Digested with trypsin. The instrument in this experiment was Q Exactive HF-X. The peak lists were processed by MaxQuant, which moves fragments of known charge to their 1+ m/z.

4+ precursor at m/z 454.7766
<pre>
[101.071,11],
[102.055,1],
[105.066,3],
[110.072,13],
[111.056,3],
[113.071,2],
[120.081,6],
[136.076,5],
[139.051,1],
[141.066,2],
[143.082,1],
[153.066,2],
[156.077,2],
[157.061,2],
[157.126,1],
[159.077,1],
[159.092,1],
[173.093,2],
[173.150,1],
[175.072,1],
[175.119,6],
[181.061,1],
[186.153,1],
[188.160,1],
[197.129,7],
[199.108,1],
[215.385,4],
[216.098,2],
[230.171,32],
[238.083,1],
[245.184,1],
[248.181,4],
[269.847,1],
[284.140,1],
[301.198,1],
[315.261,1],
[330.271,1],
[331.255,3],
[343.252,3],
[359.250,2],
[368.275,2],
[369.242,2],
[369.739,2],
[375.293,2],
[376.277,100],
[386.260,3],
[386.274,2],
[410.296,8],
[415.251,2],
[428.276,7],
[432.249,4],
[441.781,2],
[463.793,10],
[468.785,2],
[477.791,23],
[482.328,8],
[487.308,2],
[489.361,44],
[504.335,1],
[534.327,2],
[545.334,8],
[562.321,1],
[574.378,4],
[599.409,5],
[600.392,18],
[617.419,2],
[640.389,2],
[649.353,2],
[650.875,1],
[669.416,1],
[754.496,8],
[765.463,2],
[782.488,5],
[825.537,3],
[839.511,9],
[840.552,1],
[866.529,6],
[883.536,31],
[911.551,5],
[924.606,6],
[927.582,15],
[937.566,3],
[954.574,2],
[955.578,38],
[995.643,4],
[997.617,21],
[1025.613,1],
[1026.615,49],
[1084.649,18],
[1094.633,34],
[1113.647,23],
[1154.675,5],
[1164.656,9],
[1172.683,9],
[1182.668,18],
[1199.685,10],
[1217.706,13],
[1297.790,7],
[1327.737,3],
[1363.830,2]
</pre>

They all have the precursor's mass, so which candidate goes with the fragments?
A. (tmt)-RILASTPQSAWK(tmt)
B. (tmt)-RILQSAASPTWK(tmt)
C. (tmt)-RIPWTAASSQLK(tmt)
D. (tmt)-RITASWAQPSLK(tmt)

The answer is (tmt)-RIPWTAASSQLK(tmt), option C. Matched b and y ion counts: 2 for A, 2 for B, 12 for C and 6 for D.

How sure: 0.99
What each peak is:
mz,ion
376.28,y1
489.36,y2
1094.63,b8-H2O
230.17,cleaved tag
883.54,b5
477.79,b6++
997.62,a7
600.39,y3-NH3
101.07,immonium Q
1199.69,b9
754.50,a4
482.33,b2-NH3
599.41,y3-H2O
782.49,b4
1327.74,b10
359.25,y1-NH3
765.46,b4-NH3
468.79,b6-H2O++
386.27,b1
617.42,y3
954.57,b6
159.09,immonium W
245.18,y2++
1025.61,b7